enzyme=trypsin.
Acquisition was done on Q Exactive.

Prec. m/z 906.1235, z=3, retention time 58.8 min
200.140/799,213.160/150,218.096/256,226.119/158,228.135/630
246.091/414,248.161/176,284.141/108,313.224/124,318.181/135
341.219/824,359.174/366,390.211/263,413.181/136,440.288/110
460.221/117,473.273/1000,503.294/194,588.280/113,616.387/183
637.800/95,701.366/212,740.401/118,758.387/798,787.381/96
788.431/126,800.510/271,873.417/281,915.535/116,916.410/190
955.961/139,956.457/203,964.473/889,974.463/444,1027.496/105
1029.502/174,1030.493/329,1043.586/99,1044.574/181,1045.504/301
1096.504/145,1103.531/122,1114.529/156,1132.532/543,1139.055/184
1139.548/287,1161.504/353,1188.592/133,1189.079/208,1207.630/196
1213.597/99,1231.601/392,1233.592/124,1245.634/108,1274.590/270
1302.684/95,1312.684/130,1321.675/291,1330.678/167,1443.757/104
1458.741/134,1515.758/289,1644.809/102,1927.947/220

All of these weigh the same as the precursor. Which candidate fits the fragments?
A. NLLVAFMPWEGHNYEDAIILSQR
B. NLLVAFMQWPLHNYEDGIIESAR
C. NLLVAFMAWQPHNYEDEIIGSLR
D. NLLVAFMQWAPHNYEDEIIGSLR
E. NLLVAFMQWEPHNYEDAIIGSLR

The peptide is NLLVAFMPWEGHNYEDAIILSQR (A).

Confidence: very high, 99%
Peak annotations: 200.14: a2 | 213.16: LV internal | 228.14: b2 | 284.14: PW internal | 313.22: a3 | 318.18: VAF internal | 341.22: b3 | 390.21: y3 | 413.18: PWE internal | 440.29: b4 | 503.29: y4 | 616.39: y5 | 758.39: y13²⁺ | 800.51: y7 | 915.54: y8 | 955.96: y16-NH3²⁺ | 956.46: y16-NH3²⁺ iso1 | 964.47: y16²⁺ | 1044.57: y9 | 1103.53: y18²⁺ | 1139.06: y19²⁺ | 1139.55: y19²⁺ iso1 | 1188.59: y20²⁺ | 1207.63: y10 | 1321.68: y11 | 1458.74: y12 | 1515.76: y13 | 1644.81: y14 | 1927.95: y16
Probably co-isolated: NMITGAAQMDGAILVVSATDGPMPQTK (3+), giving 246.09: b2 | 248.16: y2 | 359.17: b3 | 460.22: b4 | 473.27: y4 | 588.28: b6 | 701.37: y6 | 787.38: b8 | 873.42: y8 | 974.46: y9 | 1045.50: y10 | 1132.53: y11 | 1161.50: b12 | 1231.60: y12 | 1274.59: b13 | 1330.68: y13 | 1443.76: y14